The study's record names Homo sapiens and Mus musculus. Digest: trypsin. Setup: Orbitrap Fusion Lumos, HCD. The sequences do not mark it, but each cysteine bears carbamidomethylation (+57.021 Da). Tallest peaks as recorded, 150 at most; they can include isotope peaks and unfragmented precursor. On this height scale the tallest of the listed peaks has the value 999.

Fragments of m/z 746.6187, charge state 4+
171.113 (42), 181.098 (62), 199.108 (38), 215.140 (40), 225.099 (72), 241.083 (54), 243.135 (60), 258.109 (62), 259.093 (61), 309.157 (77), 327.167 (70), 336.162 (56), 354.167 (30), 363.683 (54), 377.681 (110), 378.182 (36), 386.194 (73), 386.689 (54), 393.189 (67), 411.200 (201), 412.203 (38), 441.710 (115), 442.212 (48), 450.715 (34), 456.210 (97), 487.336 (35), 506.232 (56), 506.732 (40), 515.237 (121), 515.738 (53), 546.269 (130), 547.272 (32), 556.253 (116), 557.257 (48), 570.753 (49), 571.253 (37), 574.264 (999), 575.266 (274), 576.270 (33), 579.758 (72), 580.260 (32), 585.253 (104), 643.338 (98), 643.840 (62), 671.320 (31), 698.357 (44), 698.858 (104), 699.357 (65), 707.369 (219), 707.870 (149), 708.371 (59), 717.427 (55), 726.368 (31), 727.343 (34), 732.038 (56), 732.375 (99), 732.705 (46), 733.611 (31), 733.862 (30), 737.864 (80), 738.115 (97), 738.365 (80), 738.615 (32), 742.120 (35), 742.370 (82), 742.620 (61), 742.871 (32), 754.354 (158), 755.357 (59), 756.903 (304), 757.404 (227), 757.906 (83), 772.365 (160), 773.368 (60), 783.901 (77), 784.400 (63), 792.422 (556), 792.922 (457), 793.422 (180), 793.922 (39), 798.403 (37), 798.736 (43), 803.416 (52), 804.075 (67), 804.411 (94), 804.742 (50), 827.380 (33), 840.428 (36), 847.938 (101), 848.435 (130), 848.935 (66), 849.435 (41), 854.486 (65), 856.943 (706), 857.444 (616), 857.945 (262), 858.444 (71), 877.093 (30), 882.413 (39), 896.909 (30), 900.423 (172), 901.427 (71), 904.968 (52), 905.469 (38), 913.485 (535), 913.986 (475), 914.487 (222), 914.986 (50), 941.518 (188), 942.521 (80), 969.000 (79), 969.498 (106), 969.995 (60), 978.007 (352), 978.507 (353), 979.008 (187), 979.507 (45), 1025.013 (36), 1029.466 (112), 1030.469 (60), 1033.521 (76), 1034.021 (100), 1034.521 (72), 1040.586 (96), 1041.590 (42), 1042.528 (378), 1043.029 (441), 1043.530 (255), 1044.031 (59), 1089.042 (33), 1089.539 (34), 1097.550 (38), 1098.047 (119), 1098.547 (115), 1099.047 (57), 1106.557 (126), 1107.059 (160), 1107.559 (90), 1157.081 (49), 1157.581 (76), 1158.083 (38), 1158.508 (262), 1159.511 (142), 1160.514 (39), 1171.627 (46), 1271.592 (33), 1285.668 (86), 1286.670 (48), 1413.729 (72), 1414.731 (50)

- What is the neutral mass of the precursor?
  2982.446 Da, which is the difference m/z − 1.00728 multiplied by 4.

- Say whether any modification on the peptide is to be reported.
  No, nothing to report.

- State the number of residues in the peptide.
  Residue count: 26.

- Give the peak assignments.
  {"171.113": "int. AV", "181.098": "int. PT-H2O", "199.108": "int. PT", "215.140": "int. EL-CO", "225.099": "b2", "241.083": "int. EE-H2O", "243.135": "int. EL", "258.109": "int. QE", "259.093": "int. EE", "309.157": "int. PTQ-H2O", "327.167": "int. PTQ", "336.162": "b6++", "377.681": "b7-H2O++", "378.182": "b7-H2O++ isotope", "386.689": "b7++", "393.189": "b4-H2O", "411.200": "b4", "412.203": "b4 isotope", "441.710": "b8-H2O++", "442.212": "b8-H2O++ isotope", "450.715": "b8++", "456.210": "int. PTQE", "487.336": "y4", "506.232": "b9-H2O++", "506.732": "b9-H2O++ isotope", "515.237": "b9++", "515.738": "b9++ isotope", "546.269": "a5", "547.272": "a5 isotope", "556.253": "b5-H2O", "557.257": "b5-H2O isotope", "570.753": "b10-H2O++", "571.253": "b10-H2O++ isotope", "574.264": "b5", "575.266": "b5 isotope", "576.270": "b5 2nd isotope", "579.758": "b10++", "580.260": "b10++ isotope", "585.253": "int. PTQEE", "643.338": "y11++", "643.840": "y11++ isotope", "671.320": "b6", "698.357": "y12-H2O++", "698.858": "y12-NH3++", "699.357": "y12-NH3++ isotope", "707.369": "y12++", "707.870": "y12++ isotope", "708.371": "y12++ 2nd isotope", "717.427": "y6", "742.120": "prec-H2O++++", "742.370": "prec-NH3++++", "742.620": "prec-NH3++++ isotope", "742.871": "prec-NH3++++ 2nd isotope", "754.354": "b7-H2O", "755.357": "b7-H2O isotope", "756.903": "y13++", "757.404": "y13++ isotope", "757.906": "y13++ 2nd isotope", "772.365": "b7", "773.368": "b7 isotope", "783.901": "y14-NH3++", "784.400": "y14-NH3++ isotope", "792.422": "y14++", "792.922": "y14++ isotope", "793.422": "y14++ 2nd isotope", "793.922": "y14++ 3rd isotope", "804.075": "y21+++", "804.411": "y21+++ isotope", "804.742": "y21+++ 2nd isotope", "847.938": "y15-H2O++", "848.435": "y15-NH3++", "848.935": "y15-NH3++ isotope", "849.435": "y15-NH3++ 2nd isotope", "854.486": "y7", "856.943": "y15++", "857.444": "y15++ isotope", "857.945": "y15++ 2nd isotope", "858.444": "y15++ 3rd isotope", "882.413": "b8-H2O", "900.423": "b8", "901.427": "b8 isotope", "904.968": "y16-NH3++", "905.469": "y16-NH3++ isotope", "913.485": "y16++", "913.986": "y16++ isotope", "914.487": "y16++ 2nd isotope", "914.986": "y16++ 3rd isotope", "941.518": "y8", "942.521": "y8 isotope", "969.000": "y17-H2O++", "969.498": "y17-NH3++", "969.995": "y17-NH3++ isotope", "978.007": "y17++", "978.507": "y17++ isotope", "979.008": "y17++ 2nd isotope", "979.507": "y17++ 3rd isotope", "1029.466": "b9", "1030.469": "b9 isotope", "1033.521": "y18-H2O++", "1034.021": "y18-H2O++ isotope", "1034.521": "y18-H2O++ 2nd isotope", "1040.586": "y9", "1041.590": "y9 isotope", "1042.528": "y18++", "1043.029": "y18++ isotope", "1043.530": "y18++ 2nd isotope", "1044.031": "y18++ 3rd isotope", "1097.550": "y19-H2O++", "1098.047": "y19-NH3++", "1098.547": "y19-NH3++ isotope", "1099.047": "y19-NH3++ 2nd isotope", "1106.557": "y19++", "1107.059": "y19++ isotope", "1107.559": "y19++ 2nd isotope", "1157.081": "y20++", "1157.581": "y20++ isotope", "1158.083": "y20++ 2nd isotope", "1158.508": "b10", "1159.511": "b10 isotope", "1160.514": "b10 2nd isotope", "1171.627": "y10", "1271.592": "b11", "1285.668": "y11", "1286.670": "y11 isotope", "1413.729": "y12", "1414.731": "y12 isotope"}

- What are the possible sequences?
  HSSVYPTQEELEAVQNMVSHTERALK
Match confidence: confident, 99%

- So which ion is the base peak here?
  m/z 574.264 is due to b5, that is, the first 5 residues (HSSVY), charge 1+.

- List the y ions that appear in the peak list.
  y4, y6, y7, y8, y9, y10, y11, y12, y13, y14, y15, y16, y17, y18, y19, y20 and y21.

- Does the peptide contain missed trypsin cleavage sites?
  1 missed: after R23.

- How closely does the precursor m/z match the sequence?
  Error -1.6 ppm vs. calculated m/z 746.6199.